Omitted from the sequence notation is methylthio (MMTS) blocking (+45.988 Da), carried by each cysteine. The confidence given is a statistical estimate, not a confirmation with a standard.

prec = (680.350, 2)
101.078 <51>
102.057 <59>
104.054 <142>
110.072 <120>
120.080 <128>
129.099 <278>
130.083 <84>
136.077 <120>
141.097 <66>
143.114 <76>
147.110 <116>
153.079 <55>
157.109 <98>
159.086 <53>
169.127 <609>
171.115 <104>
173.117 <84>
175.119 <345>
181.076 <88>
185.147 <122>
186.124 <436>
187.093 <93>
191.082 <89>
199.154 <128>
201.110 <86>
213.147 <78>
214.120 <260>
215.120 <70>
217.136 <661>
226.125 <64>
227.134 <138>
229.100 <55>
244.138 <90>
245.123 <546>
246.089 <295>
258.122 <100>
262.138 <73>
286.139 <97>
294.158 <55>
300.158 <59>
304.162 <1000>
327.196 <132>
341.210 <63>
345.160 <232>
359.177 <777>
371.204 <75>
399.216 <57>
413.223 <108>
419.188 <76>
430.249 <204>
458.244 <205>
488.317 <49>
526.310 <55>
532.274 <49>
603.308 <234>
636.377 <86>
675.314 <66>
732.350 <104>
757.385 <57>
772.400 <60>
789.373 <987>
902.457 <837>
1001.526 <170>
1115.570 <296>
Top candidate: IMNVIGEAIDER
Assignment confidence: 0.99
Modifications: none | Formula: C57H98N16O20S | Calculated mass: 1358.6864 Da | Matched intensity: 62% | Precursor neutral mass: 1358.685 Da
Fragment matches:
175.119 y1
304.162 y2
419.188 y3
532.274 y4
603.308 y5
732.350 y6
789.373 y7
902.457 y8
1001.526 y9
1115.570 y10
359.177 b3
458.244 b4
757.385 b7
157.109 y1-H2O
217.136 a2
430.249 a4
171.115 int IG
186.124 int NV-CO
214.120 int NV
246.089 int MN
300.158 int IGE
345.160 int MNV
104.054 M immonium

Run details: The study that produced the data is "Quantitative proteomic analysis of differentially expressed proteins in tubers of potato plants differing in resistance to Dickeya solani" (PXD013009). The sample originates from Solanum tuberosum. Sample conditions: material: tuber tissue. The digest was prepared with trypsin. Run on Q Exactive.